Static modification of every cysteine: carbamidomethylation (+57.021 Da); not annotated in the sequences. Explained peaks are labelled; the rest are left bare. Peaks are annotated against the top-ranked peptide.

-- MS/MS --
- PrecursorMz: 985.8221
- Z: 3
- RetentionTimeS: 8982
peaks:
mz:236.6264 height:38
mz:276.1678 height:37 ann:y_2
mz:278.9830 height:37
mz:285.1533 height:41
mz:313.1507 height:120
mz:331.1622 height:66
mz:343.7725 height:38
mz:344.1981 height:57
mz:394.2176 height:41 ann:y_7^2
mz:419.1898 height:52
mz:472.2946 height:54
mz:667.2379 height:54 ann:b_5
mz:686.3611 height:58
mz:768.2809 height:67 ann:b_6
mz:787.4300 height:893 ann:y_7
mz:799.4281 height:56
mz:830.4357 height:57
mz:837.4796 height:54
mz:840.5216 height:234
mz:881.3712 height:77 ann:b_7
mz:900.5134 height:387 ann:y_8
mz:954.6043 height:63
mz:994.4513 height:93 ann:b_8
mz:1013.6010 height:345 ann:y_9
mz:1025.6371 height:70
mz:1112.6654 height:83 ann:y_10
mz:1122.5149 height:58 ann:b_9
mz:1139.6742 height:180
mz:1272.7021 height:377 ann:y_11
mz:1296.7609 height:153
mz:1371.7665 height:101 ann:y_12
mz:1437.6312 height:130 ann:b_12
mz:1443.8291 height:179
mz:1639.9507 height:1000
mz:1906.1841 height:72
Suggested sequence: YCDLDTLLQEADFVCVILPLTAETR [high, 99%]
Mods: only the fixed ones
Elemental formula: C130H207N31O43S2
Mass error: +1.3 ppm
Matched intensity: 51%
Bonds covered: 13 of 24
Neutral mass: 2954.444 Da
Residues whose order the peaks leave open: Y1-D5, E10-D12, P19-E23, T24-R25

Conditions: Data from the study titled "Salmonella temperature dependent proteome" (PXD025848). Organism(s): Salmonella enterica subsp. enterica serovar Typhimurium str. 14028S. Conditions of this sample: strain: 14028s (NCTC 12023); genotype: wild type; material: whole cell lysate; treatment: growth temperature 20 °C; medium: LB medium. The digesting enzyme was trypsin. The mass spectrometer was Q Exactive.